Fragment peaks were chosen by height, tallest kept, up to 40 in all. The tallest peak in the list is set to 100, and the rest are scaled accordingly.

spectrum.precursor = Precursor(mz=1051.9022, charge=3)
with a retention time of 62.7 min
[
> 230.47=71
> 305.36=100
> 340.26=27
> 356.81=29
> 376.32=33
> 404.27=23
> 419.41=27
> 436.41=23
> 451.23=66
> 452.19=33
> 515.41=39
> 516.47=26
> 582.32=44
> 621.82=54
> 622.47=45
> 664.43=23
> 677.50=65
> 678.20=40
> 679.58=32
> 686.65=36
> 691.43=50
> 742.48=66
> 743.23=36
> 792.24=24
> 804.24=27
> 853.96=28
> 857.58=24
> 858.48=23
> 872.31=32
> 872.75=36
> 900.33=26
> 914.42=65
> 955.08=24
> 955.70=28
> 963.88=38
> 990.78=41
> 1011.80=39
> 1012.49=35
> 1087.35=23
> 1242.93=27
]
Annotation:
- y1+ +K[+304.2071], 451.23
- y3+ +PE, 677.50
- y6+ +GYN, 1011.80
- y13++, 900.33
- b1+ +[+304.2071]-V, 404.27
- b3+ +WT, 691.43
- b6+ +IVS, 990.78
- b8+ +HD, 1242.93
- b8++, 621.82
- b10++ +LQ, 742.48
- b12++ +MQ, 872.31
- a1+, 376.32
Likeliest peptide: [+304.2071]-VWTIVSHDLQMQTTVVGYNPEK[+304.2071] (secure, 99%)
Modified residues: a TMTpro tag on the N-terminus and a TMTpro tag on K22
Mass error: +0.7 ppm
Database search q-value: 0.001
From protein: Contactin-associated protein-like 2 (Cntnap2, Q9CPW0)
Location: 636-657
Neutral mass: 3152.685 Da
Residues whose order the peaks leave open: W2-T3, I4-S6, H7-D8, M11-Q12, T13-V16, G17-N19, P20-E21

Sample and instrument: Source species: Mus musculus. Cryopulverized cerebellum lysed by sonication, DTT/CAA, SP3 cleanup and on-bead Trypsin/LysC digestion; TMTpro labeling and high pH reverse phase fractionation; EASY-nLC 1200, 50 cm EASY-Spray column, Orbitrap Eclipse with MS2, SPS-MS3 or RTS-MS3 acquisition. Digested with trypsin. Peptides were fragmented with HCD and the spectra were recorded on Orbitrap Eclipse. Expect fragment mass errors of up to 0.5 m/z.